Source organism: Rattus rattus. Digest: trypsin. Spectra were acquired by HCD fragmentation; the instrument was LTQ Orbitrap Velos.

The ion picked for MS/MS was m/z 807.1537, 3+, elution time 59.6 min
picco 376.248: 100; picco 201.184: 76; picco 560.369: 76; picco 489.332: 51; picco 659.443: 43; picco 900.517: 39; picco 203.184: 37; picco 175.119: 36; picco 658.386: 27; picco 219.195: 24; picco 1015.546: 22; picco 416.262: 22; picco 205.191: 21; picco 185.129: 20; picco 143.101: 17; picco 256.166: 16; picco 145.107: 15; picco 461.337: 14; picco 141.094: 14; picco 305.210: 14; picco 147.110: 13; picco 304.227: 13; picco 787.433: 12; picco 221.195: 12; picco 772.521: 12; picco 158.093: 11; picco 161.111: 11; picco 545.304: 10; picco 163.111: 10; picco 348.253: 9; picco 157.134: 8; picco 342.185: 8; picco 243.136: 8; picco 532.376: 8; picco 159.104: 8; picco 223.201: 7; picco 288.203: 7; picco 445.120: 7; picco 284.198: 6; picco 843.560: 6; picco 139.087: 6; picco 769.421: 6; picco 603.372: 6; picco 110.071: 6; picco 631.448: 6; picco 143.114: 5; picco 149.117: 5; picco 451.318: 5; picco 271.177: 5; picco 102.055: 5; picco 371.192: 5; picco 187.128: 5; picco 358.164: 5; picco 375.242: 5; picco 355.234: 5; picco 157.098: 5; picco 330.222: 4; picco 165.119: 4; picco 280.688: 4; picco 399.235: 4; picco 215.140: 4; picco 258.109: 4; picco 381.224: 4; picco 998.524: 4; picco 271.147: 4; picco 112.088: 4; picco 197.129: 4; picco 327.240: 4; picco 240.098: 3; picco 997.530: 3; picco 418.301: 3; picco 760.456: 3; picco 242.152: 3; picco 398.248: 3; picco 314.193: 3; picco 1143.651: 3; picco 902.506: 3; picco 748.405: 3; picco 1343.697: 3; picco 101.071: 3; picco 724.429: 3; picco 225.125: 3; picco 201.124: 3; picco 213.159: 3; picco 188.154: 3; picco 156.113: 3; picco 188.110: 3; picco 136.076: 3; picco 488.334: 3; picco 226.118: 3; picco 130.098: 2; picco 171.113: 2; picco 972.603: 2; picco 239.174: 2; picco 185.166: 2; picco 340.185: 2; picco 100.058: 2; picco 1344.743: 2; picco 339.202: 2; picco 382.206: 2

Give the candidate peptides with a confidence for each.
1) [iTRAQ8plex]-ALAVLAEK[iTRAQ8plex]DLELEQLR, 90%

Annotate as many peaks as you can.
immonium Q at 101.07 | immonium E at 102.06 | immonium R-NH3 at 112.09 | internal-LA-CO at 157.13 | y1-NH3 at 158.09 | internal-AV at 171.11 | y1 at 175.12 | internal-LA at 185.13 | internal-VL-CO at 185.17 | internal-VL at 213.16 | internal-LE-CO at 215.14 | internal-LE-H2O at 225.13 | internal-EQ-H2O at 240.10 | internal-QL at 242.15 | internal-LE at 243.14 | internal-EQ at 258.11 | y2-NH3 at 271.18 | internal-LAV at 284.20 | y2 at 288.20 | cleaved tag at 305.21 | a1 at 348.25 | internal-AVLA at 355.23 | internal-DLE at 358.16 | internal-LEQ at 371.19 | b1 at 376.25 | y3-H2O at 398.25 | y3-NH3 at 399.24 | y3 at 416.26 | a2 at 461.34 | b2 at 489.33 | a3 at 532.38 | y4 at 545.30 | b3 at 560.37 | a4 at 631.45 | y5 at 658.39 | b4 at 659.44 | y9(2+) at 724.43 | internal-AEK[iTRAQ8plex]D at 748.41 | b9(2+) at 760.46 | y6-H2O at 769.42 | b5 at 772.52 | y6 at 787.43 | b6 at 843.56 | y7 at 900.52 | b7 at 972.60 | y8-H2O at 997.53 | y8-NH3 at 998.52 | y8 at 1015.55

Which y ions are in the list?
y1, y2, y3, y4, y5, y6, y7, y8 and y9.

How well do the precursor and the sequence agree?
Computed m/z 807.1509, giving +3.5 ppm error.

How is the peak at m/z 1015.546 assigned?
You are looking at y8 at m/z 1015.546, which corresponds to the last 8 residues (DLELEQLR), charge 1+.

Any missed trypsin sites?
Missed cleavage count: 1; located after K8.